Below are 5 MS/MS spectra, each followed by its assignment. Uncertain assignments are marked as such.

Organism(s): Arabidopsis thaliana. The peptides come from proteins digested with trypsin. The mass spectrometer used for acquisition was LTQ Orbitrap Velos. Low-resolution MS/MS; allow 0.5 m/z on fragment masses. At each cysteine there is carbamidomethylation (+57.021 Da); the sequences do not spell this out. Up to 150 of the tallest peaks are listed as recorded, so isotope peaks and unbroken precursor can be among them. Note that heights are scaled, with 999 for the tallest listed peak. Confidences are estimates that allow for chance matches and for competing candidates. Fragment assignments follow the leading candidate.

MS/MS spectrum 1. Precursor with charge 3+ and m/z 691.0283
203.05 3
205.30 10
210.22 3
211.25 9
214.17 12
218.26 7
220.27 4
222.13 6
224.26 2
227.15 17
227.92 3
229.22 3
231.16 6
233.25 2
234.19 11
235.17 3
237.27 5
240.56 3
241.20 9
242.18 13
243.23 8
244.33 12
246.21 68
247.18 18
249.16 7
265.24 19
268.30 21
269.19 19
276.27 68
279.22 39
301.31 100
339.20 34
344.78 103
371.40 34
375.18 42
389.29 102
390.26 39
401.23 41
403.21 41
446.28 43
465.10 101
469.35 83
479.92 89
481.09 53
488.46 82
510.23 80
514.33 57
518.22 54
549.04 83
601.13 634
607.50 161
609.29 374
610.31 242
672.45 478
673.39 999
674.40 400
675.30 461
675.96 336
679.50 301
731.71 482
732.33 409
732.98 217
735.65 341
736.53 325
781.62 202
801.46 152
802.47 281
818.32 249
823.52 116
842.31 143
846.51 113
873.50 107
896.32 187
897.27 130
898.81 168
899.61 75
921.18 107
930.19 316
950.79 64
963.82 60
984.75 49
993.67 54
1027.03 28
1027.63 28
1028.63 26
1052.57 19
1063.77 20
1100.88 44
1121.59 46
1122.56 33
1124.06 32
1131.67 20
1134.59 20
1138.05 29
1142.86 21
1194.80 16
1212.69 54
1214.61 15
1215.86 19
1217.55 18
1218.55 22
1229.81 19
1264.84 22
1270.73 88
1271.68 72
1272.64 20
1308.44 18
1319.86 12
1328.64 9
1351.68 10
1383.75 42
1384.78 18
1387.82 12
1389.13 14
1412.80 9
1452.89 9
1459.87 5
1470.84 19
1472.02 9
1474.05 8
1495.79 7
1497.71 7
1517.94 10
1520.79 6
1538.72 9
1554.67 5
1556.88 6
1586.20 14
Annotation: y2 246.21, y3 375.18, y5 601.13, y5++ 301.31, y6++ 344.78, y7 801.46, y7++ 401.23, y8 930.19, y12++ 675.30, y13++ 731.71, y14++ 781.62, y17++ 950.79, b3 268.30, b5 510.23, b6 609.29, b8 823.52, b9++ 469.35, b12 1270.73, b13 1383.75, b14++ 735.65, b12 M+1 1271.68, b13 M+1 1384.78
What it could be:
#1 GLPLEVITNGFQ(+0.98)ISPEEAR, moderate, 65%
#2 GLPLEVITN(+0.98)GFQISPEEAR, very weak, 35%
The doubt is over which residue is modified.
Precursor neutral mass: 2070.063 Da

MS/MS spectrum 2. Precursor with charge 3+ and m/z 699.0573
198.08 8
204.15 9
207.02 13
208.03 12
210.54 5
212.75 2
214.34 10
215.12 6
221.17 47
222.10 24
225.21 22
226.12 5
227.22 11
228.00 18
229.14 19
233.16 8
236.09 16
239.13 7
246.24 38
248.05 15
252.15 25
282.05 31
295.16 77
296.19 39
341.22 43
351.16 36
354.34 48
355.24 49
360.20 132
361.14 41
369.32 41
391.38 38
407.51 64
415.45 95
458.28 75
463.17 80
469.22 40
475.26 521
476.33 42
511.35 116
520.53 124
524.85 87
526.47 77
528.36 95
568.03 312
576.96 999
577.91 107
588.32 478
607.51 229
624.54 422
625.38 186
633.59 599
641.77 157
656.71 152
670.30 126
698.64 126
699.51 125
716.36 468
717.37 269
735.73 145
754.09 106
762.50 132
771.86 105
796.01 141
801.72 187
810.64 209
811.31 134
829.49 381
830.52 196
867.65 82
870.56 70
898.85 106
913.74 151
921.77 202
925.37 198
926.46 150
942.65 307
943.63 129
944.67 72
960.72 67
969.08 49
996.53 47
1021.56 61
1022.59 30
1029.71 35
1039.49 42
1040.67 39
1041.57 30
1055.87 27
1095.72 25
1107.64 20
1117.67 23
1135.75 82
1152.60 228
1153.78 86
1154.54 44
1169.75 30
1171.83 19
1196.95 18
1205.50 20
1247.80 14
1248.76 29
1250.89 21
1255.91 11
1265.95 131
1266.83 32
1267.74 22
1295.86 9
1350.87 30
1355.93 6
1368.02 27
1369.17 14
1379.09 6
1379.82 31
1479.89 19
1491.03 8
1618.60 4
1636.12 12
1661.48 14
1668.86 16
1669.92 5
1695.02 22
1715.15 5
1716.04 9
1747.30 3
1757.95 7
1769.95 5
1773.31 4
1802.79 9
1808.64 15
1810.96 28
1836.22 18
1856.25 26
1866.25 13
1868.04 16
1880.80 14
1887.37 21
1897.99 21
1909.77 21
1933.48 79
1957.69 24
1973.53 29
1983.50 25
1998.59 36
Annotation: y2 246.24, y3 360.20, y4 475.26, y5 588.32, y6 717.37, y13++ 771.86, b4 369.32, b11 1152.60, b11++ 576.96, b12++ 633.59, b15++ 811.31, b17++ 925.37, y4-NH3 458.28, b4-H2O 351.16, b11-H2O++ 568.03, b12-NH3 1248.76, b12-H2O++ 624.54, y3 M+1 361.14, y4 M+1 476.33, b11 M+1 1153.78
What it could be:
#1 ILAAAIDNS(+27.99)RVILEIDNAR, strong, 85%
Formula: C90H155N27O30; Monoisotopic mass: 2094.1433 Da; Precursor neutral mass: 2094.150 Da; Order not fixed by the main ion series: I1-A4, A5-I6, D7-V11, A18-R19

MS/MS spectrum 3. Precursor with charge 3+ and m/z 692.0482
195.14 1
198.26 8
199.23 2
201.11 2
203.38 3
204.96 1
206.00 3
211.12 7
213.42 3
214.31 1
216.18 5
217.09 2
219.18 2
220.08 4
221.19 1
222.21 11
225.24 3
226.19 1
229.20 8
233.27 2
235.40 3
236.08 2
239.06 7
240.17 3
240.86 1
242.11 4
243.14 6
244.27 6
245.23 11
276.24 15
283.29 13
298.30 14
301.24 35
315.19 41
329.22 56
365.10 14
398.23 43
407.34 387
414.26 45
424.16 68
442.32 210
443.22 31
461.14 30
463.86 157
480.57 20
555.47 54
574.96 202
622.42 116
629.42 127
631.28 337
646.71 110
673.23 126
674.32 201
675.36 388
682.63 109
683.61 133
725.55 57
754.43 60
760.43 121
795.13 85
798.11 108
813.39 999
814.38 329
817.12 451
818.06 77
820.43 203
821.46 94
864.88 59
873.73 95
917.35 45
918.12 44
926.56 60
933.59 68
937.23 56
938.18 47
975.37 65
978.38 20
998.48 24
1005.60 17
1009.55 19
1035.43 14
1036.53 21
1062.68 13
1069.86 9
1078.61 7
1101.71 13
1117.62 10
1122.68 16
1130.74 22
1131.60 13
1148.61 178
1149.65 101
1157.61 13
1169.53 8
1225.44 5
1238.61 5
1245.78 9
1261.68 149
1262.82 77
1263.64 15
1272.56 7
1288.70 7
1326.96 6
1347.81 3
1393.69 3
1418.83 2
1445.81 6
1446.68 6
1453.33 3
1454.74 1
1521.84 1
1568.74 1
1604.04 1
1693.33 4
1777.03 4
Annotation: y4 461.14, y6 629.42, y8 813.39, y8++ 407.34, y9 926.56, y9++ 463.86, y17++ 817.12, y18++ 873.73, b4 329.22, b5 442.32, b11 978.38, b13 1148.61, b13++ 574.96, b14 1261.68, b14++ 631.28, b5-H2O 424.16, b13-H2O 1130.74, b14-H2O++ 622.42, a4 301.24, a5 414.26, y8 M+1 814.38, b13-H2O M+1 1131.60, b13 M+1 1149.65, b14 M+1 1262.82
What it could be:
#1 GTGILPSPTGPGILPSPAQGTR, weak, 45%
#2 GTGLLPSPTGPGILPSPAQGTR, weak, 45%
I/L variants: identical fragment masses.
Precursor neutral mass: 2073.123 Da

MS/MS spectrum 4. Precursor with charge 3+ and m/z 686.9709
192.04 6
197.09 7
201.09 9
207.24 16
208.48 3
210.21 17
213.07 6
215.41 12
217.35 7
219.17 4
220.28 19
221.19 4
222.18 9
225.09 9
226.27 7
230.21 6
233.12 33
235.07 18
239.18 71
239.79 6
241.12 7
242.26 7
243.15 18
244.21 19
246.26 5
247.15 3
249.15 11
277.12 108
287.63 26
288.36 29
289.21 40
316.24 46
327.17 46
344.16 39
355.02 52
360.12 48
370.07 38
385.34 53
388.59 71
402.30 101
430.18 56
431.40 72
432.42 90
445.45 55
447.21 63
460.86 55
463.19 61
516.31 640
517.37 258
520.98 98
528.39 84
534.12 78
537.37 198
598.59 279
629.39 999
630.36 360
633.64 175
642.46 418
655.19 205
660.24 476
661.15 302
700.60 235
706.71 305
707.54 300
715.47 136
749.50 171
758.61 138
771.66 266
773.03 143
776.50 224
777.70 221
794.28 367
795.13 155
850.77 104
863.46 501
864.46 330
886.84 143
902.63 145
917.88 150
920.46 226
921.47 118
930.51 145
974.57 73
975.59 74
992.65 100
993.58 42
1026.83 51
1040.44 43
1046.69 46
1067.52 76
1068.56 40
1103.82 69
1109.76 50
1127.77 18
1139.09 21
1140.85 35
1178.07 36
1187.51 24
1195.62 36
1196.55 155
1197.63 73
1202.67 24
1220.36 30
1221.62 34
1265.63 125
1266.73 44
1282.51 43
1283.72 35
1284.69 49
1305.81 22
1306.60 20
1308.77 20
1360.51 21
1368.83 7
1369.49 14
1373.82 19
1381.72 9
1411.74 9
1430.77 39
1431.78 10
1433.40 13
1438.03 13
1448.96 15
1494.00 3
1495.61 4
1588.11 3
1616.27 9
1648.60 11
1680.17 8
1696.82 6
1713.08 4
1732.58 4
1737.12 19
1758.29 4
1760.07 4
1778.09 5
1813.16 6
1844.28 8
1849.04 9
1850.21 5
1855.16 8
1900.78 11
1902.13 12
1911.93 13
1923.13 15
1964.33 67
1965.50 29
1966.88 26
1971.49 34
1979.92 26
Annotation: y6 776.50, y7 863.46, y7++ 432.42, b7 771.66, b10 1196.55, b11++ 642.46, b12++ 706.71, b11-H2O 1265.63, b11-H2O++ 633.64, y7 M+1 864.46, b10 M+1 1197.63, b11-H2O M+1 1266.73
What it could be:
#1 (+27.99)-ALTKDVDDFYSQCDPEK, very weak, 30%
#2 ALT(+27.99)KDVDDFYSQCDPEK, very weak, 10%
The doubt is over which residue is modified.
Precursor neutral mass: 2057.891 Da

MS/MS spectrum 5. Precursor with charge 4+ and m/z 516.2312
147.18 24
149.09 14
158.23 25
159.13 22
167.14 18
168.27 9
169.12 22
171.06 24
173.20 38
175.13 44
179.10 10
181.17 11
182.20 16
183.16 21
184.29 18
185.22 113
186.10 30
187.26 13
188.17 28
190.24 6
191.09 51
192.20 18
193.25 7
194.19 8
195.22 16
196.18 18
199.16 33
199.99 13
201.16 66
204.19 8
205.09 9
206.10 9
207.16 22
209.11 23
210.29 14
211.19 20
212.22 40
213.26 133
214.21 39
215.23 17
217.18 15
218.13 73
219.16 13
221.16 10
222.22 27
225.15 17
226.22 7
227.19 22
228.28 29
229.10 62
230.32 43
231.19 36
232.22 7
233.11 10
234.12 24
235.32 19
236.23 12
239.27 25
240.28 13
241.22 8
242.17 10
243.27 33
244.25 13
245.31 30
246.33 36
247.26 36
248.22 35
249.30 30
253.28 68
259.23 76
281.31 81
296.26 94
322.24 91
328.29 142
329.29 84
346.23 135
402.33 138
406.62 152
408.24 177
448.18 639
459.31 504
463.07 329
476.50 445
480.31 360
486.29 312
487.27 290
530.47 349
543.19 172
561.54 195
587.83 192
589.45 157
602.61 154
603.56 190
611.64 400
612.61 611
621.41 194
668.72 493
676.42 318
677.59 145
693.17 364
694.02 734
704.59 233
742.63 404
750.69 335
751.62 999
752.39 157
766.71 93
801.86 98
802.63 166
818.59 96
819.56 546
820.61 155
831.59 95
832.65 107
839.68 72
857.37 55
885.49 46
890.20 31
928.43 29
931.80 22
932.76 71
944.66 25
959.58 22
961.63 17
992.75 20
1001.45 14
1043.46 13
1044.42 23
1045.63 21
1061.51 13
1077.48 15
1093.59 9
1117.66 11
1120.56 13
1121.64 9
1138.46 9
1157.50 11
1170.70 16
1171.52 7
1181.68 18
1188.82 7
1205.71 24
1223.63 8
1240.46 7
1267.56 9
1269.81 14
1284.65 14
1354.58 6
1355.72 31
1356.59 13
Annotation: y1 147.18, y2 218.13, y3 346.23, y4 459.31, y5 530.47, y10++ 612.61, y11++ 694.02, y12++ 751.62, b4 448.18, b5 561.54, b5++ 281.31, b6 676.42, b12++ 766.71, b13++ 802.63, y2-NH3 201.16, y3-H2O 328.29, y10-H2O++ 603.56, b2-H2O 212.22, b2-NH3 213.26, b6 M+1 677.59
What it could be:
#1 KTAFIDYYEM(+15.99)DDALQAK, carrying an aluminium ion in place of three protons (+23.958 Da) at an undetermined site, strong, 90%
Precursor neutral mass: 2060.896 Da